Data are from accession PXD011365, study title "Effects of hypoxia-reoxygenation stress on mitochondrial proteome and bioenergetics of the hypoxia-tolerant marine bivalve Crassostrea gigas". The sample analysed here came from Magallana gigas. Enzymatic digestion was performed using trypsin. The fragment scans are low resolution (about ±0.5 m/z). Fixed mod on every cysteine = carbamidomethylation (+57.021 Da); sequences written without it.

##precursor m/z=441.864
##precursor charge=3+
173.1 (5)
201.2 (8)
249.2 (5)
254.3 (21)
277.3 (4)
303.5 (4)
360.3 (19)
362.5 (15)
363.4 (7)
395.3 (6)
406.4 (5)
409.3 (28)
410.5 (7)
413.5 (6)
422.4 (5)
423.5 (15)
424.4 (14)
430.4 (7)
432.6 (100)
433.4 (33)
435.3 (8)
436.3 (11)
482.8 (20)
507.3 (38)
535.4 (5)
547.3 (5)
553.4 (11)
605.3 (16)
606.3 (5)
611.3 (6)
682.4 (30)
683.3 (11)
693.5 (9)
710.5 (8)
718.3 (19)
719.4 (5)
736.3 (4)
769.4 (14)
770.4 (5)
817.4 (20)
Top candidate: KDDEDDVFGQR, fairly confident, 90%
Chemical formula: C54H82N16O23
Calculated monoisotopic mass: 1322.5739 Da
Explained intensity: 32%
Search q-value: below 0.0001
Fragment annotation: [(507.3, "y4"), (409.3, "b7++"), (254.3, "y4++"), (482.8, "b8++"), (817.4, "b7"), (718.3, "b6"), (360.3, "y3"), (436.3, "precursor-H2O+++"), (719.4, "b6 isotope")]